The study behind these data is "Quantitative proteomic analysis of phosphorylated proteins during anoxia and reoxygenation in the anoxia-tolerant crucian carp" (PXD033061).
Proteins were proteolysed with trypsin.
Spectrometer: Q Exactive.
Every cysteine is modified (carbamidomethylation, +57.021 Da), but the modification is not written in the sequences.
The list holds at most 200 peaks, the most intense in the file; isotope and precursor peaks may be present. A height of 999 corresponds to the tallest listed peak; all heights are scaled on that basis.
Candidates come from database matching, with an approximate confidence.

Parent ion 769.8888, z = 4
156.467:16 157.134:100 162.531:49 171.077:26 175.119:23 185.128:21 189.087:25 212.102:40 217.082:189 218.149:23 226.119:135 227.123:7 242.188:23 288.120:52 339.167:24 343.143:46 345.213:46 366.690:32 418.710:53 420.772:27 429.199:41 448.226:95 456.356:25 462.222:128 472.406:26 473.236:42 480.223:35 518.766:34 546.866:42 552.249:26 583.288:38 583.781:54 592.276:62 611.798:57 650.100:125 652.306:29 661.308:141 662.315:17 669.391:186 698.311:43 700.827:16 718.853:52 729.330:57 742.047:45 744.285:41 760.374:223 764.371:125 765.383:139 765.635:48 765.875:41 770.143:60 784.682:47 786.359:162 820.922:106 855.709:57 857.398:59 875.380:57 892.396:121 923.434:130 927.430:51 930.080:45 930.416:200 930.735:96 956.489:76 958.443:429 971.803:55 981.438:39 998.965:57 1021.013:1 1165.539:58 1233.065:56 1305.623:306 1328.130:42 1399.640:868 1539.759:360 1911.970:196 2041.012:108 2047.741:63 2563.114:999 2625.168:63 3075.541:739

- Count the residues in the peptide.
  A total of 28 residues.

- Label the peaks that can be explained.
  {"345.213": "y_3 +PTK", "592.276": "y_5 +SC", "729.330": "y_6 +H", "786.359": "y_7 +G", "857.398": "y_8 +A", "429.199": "y_8++", "958.443": "y_9 +T", "1399.640": "y_13", "764.371": "y_14++ +K", "820.922": "y_15++ +L", "1911.970": "y_18 +GTL", "956.489": "y_18++", "2041.012": "y_19 +E", "1021.013": "y_19++", "185.128": "b_2 +AL", "661.308": "b_6", "760.374": "b_7 +V", "923.434": "b_8 +Y", "462.222": "b_8++", "518.766": "b_9++ +L", "583.288": "b_10++ +E", "611.798": "b_11++ +G", "718.853": "b_13++ +TL", "1305.623": "b_12-H2O", "157.134": "a_2", "765.383": "precursor-H2O++++", "765.635": "precursor-NH3++++", "212.102": "int(PN)", "242.188": "int(LK)", "288.120": "int(EGT)", "343.143": "int(PNM)", "662.315": "b_6 isotope"}

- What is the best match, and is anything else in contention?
  1. ALSDHHVYLEGTLLKPNMVTAGHSCPTK (0.99)